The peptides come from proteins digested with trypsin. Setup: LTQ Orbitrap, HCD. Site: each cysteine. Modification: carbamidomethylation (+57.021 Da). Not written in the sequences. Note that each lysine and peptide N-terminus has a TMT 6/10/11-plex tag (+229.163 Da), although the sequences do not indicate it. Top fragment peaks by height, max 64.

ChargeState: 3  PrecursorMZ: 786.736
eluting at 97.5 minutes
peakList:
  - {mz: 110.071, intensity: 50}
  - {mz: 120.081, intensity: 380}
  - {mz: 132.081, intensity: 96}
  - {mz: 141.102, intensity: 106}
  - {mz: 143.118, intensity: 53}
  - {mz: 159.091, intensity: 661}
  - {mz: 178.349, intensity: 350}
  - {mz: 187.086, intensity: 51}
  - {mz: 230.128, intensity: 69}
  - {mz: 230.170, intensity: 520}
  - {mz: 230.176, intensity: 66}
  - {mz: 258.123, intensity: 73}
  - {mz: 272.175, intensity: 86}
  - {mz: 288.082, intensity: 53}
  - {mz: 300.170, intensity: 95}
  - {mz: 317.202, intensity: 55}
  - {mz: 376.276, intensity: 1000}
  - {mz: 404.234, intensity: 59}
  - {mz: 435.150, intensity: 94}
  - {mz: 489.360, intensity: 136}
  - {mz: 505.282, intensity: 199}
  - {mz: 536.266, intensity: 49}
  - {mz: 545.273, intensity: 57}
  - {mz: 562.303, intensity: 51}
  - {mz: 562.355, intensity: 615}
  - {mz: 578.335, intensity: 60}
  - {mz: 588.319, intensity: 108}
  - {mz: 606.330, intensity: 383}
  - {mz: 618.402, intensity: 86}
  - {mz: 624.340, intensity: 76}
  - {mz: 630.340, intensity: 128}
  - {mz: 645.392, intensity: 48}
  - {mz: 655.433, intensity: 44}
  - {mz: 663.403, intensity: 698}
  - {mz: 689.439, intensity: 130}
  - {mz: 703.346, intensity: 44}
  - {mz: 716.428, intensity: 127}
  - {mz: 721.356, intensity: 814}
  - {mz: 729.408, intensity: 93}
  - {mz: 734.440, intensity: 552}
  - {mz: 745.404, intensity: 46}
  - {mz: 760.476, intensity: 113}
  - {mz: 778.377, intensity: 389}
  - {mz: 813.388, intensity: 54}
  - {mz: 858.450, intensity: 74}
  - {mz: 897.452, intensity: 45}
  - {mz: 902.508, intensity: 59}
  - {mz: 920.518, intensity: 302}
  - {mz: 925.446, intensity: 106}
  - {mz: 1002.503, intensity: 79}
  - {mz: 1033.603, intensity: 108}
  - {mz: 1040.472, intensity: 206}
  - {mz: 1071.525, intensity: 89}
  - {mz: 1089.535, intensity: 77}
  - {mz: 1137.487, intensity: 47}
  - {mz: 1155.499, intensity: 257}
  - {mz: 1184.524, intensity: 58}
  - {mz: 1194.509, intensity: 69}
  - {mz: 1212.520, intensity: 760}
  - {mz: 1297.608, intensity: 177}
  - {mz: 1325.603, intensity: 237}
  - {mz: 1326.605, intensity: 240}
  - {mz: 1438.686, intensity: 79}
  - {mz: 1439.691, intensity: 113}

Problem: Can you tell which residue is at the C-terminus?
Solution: Lysine (K)

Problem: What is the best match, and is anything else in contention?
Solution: SSTTN(deam)GFDDGIIWATWK, firm, 99%

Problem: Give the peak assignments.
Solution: 120.081 [imm. F], 159.091 [imm. W], 230.128 [WA-CO internal], 230.170 [whole tag], 258.123 [WA internal], 272.175 [IW-CO internal], 288.082 [DDG internal], 300.170 [IW internal], 317.202 [b1], 376.276 [y1], 404.234 [b2], 435.150 [N(deam)GFD internal], 505.282 [b3], 562.355 [y2], 578.335 [a4], 588.319 [b4-H2O], 606.330 [b4], 645.392 [y3-H2O], 663.403 [y3], 703.346 [b5-H2O], 716.428 [y4-H2O], 721.356 [b5], 734.440 [y4], 778.377 [b6], 897.452 [a7], 902.508 [y5-H2O], 920.518 [y5], 925.446 [b7], 1033.603 [y6], 1040.472 [b8], 1137.487 [b9-H2O], 1155.499 [b9], 1184.524 [a10], 1194.509 [b10-H2O], 1212.520 [b10], 1297.608 [a11], 1325.603 [b11], 1326.605 [b11 13C], 1438.686 [b12], 1439.691 [b12 13C]

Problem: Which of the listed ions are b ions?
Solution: b1, b2, b3, b4, b5, b6, b7, b8, b9, b10, b11 and b12.

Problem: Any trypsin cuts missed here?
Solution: There are none.

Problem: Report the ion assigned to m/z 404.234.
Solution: Identity of m/z 404.234: b2 - the first 2 residues (SS), charge 1+.

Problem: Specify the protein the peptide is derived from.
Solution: Fibrinogen gamma chain (Fgg, Q8VCM7, Mus musculus), residues 382 to 398.